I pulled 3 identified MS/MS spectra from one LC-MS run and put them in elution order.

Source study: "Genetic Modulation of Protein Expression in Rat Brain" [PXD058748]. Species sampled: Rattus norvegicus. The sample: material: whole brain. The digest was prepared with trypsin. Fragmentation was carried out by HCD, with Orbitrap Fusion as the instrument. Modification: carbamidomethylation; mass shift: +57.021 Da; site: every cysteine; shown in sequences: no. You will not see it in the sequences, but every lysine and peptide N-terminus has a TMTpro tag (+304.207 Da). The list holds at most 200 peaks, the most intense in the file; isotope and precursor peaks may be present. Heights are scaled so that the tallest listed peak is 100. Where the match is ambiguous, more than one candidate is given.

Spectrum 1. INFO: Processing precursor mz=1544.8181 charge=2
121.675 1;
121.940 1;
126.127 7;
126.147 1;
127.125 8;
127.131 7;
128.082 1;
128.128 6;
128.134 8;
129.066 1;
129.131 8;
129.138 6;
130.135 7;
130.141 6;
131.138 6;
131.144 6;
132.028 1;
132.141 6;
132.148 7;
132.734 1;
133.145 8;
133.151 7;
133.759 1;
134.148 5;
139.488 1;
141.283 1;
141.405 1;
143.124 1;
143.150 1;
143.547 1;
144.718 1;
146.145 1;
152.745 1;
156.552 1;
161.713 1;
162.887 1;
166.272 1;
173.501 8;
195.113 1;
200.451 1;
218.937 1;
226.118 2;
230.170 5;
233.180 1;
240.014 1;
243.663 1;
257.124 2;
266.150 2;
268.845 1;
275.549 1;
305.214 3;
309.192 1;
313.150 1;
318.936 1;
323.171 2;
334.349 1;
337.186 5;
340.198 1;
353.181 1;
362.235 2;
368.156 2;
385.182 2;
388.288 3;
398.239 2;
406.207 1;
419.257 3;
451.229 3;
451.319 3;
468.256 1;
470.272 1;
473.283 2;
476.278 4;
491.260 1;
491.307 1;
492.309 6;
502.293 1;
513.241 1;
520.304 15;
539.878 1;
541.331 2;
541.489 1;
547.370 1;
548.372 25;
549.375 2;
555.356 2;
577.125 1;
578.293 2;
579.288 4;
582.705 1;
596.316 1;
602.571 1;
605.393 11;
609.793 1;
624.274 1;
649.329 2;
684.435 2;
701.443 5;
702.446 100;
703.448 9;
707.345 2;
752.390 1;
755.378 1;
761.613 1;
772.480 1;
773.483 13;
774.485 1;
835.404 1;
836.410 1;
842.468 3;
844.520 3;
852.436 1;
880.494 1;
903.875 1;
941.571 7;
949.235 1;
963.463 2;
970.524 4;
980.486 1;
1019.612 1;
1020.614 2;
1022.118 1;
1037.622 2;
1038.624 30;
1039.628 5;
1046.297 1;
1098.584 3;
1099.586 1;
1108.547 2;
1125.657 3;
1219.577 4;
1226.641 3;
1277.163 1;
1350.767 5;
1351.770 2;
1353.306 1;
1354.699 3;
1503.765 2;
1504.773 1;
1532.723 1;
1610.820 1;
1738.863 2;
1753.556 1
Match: GGTPPQQQQQQQQPGASPPAAPGPK
Posterior probability: 0.99
Chemical formula: C121[13C]14H216N36[15N]4O42; Backbone bonds with an ion: 19 of 24; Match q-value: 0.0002; From protein: glutaminase (Gls, A0A0G2K1T0)
Peak identities:
126.127 tag reporter
127.125 tag reporter
127.131 tag reporter
128.128 tag reporter
128.134 tag reporter
129.066 GA internal
129.131 tag reporter
129.138 tag reporter
130.135 tag reporter
130.141 tag reporter
131.138 tag reporter
131.144 tag reporter
132.141 tag reporter
132.148 tag reporter
133.145 tag reporter
133.151 tag reporter
134.148 tag reporter
195.113 PP internal
226.118 PQ internal
257.124 QQ internal
266.150 PPA internal
305.214 whole tag
313.150 PGAS internal
323.171 PPQ internal
337.186 PPAA internal
353.181 GTPP internal
362.235 b1
385.182 QQQ internal
419.257 b2
451.229 PPQQ internal
451.319 y1
491.260 PPAAPG internal
492.309 a3
502.293 b3-H2O
513.241 QQQQ internal
520.304 b3
548.372 y2
549.375 y2 13C
579.288 PPQQQ internal
605.393 y3
684.435 y4-H2O
702.446 y4
703.448 y4 13C
707.345 PPQQQQ internal
773.483 y5
774.485 y5 13C
842.468 b6
844.520 y6
941.571 y7
970.524 b7
1038.624 y8
1039.628 y8 13C
1098.584 b8
1099.586 b8 13C
1125.657 y9
1226.641 b9
1350.767 y12
1351.770 y12 13C
1354.699 b10
1610.820 b12
1738.863 b13

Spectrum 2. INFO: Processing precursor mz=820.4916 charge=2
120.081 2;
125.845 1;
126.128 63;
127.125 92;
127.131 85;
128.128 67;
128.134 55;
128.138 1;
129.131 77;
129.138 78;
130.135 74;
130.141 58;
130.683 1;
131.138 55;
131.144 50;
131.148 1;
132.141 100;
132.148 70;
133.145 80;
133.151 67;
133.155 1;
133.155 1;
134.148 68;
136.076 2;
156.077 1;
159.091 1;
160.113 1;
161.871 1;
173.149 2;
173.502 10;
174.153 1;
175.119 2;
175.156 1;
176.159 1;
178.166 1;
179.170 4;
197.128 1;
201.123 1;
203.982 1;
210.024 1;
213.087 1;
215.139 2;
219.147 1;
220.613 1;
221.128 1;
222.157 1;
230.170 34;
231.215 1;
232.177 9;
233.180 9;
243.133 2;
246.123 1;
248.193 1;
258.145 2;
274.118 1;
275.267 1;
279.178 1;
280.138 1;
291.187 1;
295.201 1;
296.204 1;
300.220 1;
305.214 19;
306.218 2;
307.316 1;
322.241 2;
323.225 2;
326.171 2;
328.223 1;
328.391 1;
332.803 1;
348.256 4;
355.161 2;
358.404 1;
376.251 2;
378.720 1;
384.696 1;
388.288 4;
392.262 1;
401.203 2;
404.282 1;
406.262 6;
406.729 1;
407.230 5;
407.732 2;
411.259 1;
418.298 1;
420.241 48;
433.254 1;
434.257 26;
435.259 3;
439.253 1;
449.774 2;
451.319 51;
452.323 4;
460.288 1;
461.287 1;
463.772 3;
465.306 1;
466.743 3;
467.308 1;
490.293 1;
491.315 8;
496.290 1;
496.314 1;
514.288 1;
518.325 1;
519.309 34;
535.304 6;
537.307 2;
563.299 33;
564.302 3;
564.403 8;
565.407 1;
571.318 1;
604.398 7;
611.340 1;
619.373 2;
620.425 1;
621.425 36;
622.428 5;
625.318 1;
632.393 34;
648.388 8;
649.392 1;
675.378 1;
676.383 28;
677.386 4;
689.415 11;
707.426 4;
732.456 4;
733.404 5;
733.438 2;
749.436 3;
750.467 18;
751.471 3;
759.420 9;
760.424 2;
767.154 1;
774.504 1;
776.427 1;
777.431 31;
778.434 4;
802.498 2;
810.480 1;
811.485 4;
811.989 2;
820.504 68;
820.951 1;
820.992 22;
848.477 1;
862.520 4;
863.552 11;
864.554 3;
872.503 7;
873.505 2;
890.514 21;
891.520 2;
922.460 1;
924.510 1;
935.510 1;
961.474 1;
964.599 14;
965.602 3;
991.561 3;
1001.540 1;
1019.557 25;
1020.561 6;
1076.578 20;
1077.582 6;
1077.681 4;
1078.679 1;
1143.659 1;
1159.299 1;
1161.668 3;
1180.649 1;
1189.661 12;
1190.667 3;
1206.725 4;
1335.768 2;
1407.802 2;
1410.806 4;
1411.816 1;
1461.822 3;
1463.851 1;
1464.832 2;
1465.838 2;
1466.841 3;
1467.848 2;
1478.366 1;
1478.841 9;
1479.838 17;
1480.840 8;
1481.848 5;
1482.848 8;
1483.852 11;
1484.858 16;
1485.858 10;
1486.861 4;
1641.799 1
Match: EELTLEGIK
Posterior probability: 0.99
Chemical formula: C61[13C]14H128N12[15N]4O23; Backbone bonds with an ion: 8 of 8; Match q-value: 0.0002; From protein: Eukaryotic initiation factor 4A-II (Eif4a2, Q5RKI1)
Peak identities:
126.128 tag reporter
127.125 tag reporter
127.131 tag reporter
128.128 tag reporter
128.134 tag reporter
128.138 tag reporter
129.131 tag reporter
129.138 tag reporter
130.135 tag reporter
130.141 tag reporter
131.138 tag reporter
131.144 tag reporter
131.148 tag reporter
132.141 tag reporter
132.148 tag reporter
133.145 tag reporter
133.151 tag reporter
133.155 tag reporter
133.155 tag reporter
134.148 tag reporter
197.128 LT-H2O internal
215.139 LT internal
243.133 EL internal
305.214 whole tag
306.218 whole tag 13C
328.223 LTL internal
401.203 TLEG internal
406.262 a1
434.257 b1
435.259 b1 13C
451.319 y1
452.323 y1 13C
535.304 a2
563.299 b2
564.302 b2 13C
564.403 y2
565.407 y2 13C
604.398 y3-NH3
621.425 y3
622.428 y3 13C
648.388 a3
649.392 a3 13C
676.383 b3
677.386 b3 13C
732.456 y4-H2O
733.438 y4-NH3
749.436 a4
750.467 y4
751.471 y4 13C
759.420 b4-H2O
760.424 b4-H2O 13C
777.431 b4
778.434 b4 13C
811.485 precursor-H2O^2
811.989 precursor-H2O^2 13C
862.520 a5
863.552 y5
864.554 y5 13C
872.503 b5-H2O
873.505 b5-H2O 13C
890.514 b5
891.520 b5 13C
964.599 y6
965.602 y6 13C
991.561 a6
1001.540 b6-H2O
1019.557 b6
1020.561 b6 13C
1076.578 b7
1077.582 b7 13C
1077.681 y7
1078.679 y7 13C
1161.668 a8
1189.661 b8
1190.667 b8 13C
1206.725 y8

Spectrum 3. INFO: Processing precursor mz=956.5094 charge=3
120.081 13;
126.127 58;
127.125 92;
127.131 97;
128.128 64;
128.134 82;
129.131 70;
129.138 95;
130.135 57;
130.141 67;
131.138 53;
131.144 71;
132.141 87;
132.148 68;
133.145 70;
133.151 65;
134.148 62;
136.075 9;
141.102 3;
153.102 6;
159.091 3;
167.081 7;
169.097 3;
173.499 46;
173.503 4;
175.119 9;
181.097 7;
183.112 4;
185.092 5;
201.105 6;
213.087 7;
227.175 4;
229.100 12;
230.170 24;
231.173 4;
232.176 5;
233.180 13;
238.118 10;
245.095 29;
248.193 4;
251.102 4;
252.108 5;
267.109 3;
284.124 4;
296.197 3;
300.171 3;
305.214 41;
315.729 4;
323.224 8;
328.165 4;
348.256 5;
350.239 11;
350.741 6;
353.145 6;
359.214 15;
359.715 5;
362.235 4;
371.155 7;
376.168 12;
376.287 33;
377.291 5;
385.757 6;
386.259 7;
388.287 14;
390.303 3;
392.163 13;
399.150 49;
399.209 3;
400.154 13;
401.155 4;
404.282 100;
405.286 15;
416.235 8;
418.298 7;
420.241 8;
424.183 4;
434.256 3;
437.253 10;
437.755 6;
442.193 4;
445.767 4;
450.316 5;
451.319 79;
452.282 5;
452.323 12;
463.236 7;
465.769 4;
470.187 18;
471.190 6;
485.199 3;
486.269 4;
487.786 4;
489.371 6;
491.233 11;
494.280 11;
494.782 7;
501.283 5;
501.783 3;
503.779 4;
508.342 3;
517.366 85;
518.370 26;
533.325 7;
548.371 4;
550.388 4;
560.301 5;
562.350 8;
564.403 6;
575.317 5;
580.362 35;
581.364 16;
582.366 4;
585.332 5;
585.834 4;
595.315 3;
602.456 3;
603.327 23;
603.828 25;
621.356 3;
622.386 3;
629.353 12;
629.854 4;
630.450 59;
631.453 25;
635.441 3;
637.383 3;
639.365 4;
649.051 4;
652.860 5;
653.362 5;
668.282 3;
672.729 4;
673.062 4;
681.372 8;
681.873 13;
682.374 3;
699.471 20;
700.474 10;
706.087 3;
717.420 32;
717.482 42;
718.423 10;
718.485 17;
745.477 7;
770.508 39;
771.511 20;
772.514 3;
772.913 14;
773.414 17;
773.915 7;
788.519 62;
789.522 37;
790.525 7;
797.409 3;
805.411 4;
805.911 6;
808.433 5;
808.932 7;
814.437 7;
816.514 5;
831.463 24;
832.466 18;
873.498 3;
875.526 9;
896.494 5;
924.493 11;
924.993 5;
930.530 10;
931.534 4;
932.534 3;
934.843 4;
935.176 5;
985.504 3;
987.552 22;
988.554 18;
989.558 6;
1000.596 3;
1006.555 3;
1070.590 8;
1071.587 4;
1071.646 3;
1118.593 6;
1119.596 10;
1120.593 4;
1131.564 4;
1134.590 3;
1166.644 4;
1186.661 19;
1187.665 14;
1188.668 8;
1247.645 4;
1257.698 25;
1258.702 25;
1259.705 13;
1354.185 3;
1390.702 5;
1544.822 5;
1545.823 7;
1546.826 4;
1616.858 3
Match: VIISTPSADAPM[Oxidation]FVMGVNHEK
Posterior probability: 0.95
Chemical formula: C115[13C]14H209N27[15N]4O37S2; Backbone bonds with an ion: 11 of 20; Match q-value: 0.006; From protein: Glyceraldehyde-3-phosphate dehydrogenase (Gapdh, E9PTV9)
Peak identities:
120.081 imm(F)
126.127 tag reporter
127.125 tag reporter
127.131 tag reporter
128.128 tag reporter
128.134 tag reporter
129.131 tag reporter
129.138 tag reporter
130.135 tag reporter
130.141 tag reporter
131.138 tag reporter
131.144 tag reporter
132.141 tag reporter
132.148 tag reporter
133.145 tag reporter
133.151 tag reporter
134.148 tag reporter
141.102 AP-CO internal
167.081 PS-H2O internal
169.097 AP internal
185.092 PS internal
227.175 II internal
245.095 PM[Oxidation] internal
252.108 NH internal
267.109 HE internal
284.124 DAP internal
305.214 whole tag
359.214 y3^2
359.715 y3^2 13C
371.155 PSAD internal
376.287 a1
377.291 a1 13C
392.163 PM[Oxidation]F internal
404.282 b1
405.286 b1 13C
416.235 y4^2
442.193 PSADA internal
451.319 y1
452.323 y1 13C
465.769 y5^2
489.371 a2
491.233 PM[Oxidation]FV internal
494.280 y6^2
494.782 y6^2 13C
517.366 b2
518.370 b2 13C
562.350 y2-H2O
580.362 y2
581.364 y2 13C
582.366 y2 13C2
602.456 a3
630.450 b3
631.453 b3 13C
699.471 b4-H2O
700.474 b4-H2O 13C
717.420 y3
717.482 b4
718.423 y3 13C
718.485 b4 13C
814.437 y4-NH3
831.463 y4
832.466 y4 13C
930.530 y5
931.534 y5 13C
932.534 y5 13C2
935.176 precursor-CH4SO^3
987.552 y6
988.554 y6 13C
989.558 y6 13C2
1118.593 y7
1544.822 y11-CH4SO
1545.823 y11-CH4SO 13C
1546.826 y11-CH4SO 13C2